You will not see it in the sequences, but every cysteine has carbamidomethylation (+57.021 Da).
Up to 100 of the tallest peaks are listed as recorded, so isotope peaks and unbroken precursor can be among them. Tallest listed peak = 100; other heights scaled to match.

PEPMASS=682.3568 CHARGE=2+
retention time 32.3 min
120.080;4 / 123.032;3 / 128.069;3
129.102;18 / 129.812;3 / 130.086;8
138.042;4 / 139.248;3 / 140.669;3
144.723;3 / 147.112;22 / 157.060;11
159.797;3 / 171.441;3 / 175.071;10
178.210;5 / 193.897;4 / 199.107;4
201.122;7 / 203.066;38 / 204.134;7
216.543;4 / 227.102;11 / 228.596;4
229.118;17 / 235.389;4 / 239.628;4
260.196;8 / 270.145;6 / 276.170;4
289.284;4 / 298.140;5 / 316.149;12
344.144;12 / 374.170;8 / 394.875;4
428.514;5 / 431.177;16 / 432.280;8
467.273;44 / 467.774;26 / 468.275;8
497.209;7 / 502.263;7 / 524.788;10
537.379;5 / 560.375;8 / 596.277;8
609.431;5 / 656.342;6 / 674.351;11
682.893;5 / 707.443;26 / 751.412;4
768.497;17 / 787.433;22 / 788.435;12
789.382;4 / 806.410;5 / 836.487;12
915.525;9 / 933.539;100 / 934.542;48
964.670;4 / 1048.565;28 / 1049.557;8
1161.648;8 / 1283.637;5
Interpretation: SDLDPEFKTALK
Probability: 99%
Elemental formula: C61H98N14O21
Calculated monoisotopic mass: 1362.7031 Da
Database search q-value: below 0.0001
Source protein: Alkyl hydroperoxide reductase/ Thiol specific antioxidant/ Mal allergen (Fjoh_1249, A5FKJ3)
Residues: 155-166
Fragment ions:
  120.080 imm F
  129.102 y1-H2O
  130.086 y1-NH3
  147.112 y1
  175.071 a2
  199.107 internal-PE-CO
  201.122 internal-DL-CO
  203.066 b2
  227.102 internal-PE
  229.118 internal-DL
  260.196 y2
  276.170 internal-FK
  298.140 b3-H2O
  316.149 b3
  344.144 internal-DLD
  374.170 internal-PEF
  431.177 b4
  432.280 y4
  467.273 y8(2+)
  467.774 y8(2+) isotope
  468.275 y8(2+) 2nd isotope
  502.263 internal-PEFK
  524.788 y9(2+)
  560.375 y5
  674.351 internal-PEFKTA
  707.443 y6
  836.487 y7
  915.525 y8-H2O
  933.539 y8
  934.542 y8 isotope
  1048.565 y9
  1161.648 y10
Probably co-isolated: SGTHNVPLIAGLGK [z=2] - y2 204.134, b5 497.209, b6 596.277, y8 768.497, b8 806.410

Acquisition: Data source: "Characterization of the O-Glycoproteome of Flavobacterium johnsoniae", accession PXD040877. The sample is from Flavobacterium johnsoniae UW101. Experimental condition: strain: UW101; extract: SDS-PAGE gel bands, trypsin digest. Peptides were generated by digestion with trypsin. Note that the instrument was Orbitrap Fusion Lumos.